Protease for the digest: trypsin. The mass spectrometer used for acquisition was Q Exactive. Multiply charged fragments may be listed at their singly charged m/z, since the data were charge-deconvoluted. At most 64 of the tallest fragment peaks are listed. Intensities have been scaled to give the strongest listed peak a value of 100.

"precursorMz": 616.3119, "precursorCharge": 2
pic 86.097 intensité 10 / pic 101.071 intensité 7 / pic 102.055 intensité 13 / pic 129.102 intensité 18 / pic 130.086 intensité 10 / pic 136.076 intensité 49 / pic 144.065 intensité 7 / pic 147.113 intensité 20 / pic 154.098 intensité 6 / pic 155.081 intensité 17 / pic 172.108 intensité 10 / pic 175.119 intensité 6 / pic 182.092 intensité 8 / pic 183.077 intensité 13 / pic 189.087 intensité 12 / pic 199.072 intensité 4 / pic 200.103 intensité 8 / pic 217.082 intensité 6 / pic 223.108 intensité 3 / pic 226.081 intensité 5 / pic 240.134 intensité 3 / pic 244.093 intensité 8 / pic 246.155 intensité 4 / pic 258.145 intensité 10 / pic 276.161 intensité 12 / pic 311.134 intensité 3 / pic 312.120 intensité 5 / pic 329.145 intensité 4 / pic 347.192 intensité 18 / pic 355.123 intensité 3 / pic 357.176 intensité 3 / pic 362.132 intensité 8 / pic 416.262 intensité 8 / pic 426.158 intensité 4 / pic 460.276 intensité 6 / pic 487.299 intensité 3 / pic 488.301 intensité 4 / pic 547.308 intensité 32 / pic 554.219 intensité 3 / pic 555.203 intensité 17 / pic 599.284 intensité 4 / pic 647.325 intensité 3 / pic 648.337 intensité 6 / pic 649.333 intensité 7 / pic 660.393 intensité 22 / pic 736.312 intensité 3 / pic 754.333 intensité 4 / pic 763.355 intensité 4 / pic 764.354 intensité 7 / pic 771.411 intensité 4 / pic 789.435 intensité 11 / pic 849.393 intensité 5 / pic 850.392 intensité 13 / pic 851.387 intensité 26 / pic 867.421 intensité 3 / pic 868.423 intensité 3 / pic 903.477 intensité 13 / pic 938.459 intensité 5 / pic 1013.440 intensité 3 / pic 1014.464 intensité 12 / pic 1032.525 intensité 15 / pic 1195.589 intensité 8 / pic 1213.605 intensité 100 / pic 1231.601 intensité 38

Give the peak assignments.
y(1) +K	147.11
y(3) +AE	347.19
y(4) +L	460.28
y(5) +S	547.31
y(6) +L	660.39
y(7) +E	789.44
y(8) +N	903.48
y(9) +E	1032.53
b(2) +QA	200.10
b(3) +E	329.15
y(1)-H2O	129.10
y(1)-NH3	130.09
y(2)-H2O	258.15
b(2)-H2O	182.09
b(2)-NH3	183.08
b(3)-H2O	311.13
b(3)-NH3	312.12
b(4)-NH3	426.16
b(5)-H2O	554.22
b(5)-NH3	555.20
b(7)-H2O	754.33
b(8)-H2O	867.42
b(9)-H2O	938.46
a(1)	101.07
a(2)	172.11
internal-NEL	357.18
immonium L/I	86.10
immonium E	102.06

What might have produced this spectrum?
1. QAENELSLAEK - firm

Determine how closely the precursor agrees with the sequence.
0.0 ppm, based on a calculated m/z of 616.3119.

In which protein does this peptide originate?
NADH dehydrogenase [ubiquinone] 1 alpha subcomplex subunit 5 (NEMVEDRAFT_v1g210064, A7SCA4), residues 83 to 93.

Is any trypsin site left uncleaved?
The peptide contains none.

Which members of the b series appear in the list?
b2 and b3.